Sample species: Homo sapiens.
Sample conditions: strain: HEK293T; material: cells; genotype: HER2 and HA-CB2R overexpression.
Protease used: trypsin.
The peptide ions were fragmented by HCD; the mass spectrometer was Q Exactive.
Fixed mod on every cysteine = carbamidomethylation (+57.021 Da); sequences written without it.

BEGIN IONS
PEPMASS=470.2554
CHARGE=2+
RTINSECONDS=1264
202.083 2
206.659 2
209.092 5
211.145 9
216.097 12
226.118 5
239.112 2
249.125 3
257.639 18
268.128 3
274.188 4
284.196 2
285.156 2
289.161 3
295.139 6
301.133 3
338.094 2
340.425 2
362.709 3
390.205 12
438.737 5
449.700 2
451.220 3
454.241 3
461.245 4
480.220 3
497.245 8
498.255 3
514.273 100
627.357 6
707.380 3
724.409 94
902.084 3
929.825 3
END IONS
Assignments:
y3	289.161
y5	514.273
y5(2+)	257.639
y6	627.357
y7	724.409
y7(2+)	362.709
b2	216.097
y5-NH3	497.245
y5-NH3(2+)	249.125
y7-NH3	707.380
b3-H2O	295.139
a3	285.156
parent-H2O(2+)	461.245
int(PI)	211.145
int(PQ)	226.118
ID: NTPIPQGGR - confident, 99%
Modifications: none
Formula: C39H66N14O13
Monoisotopic mass: 938.4934 Da
Explained intensity: 81%
Backbone bonds with an ion: 4 of 8
Species: Homo sapiens
Measured neutral mass: 938.496 Da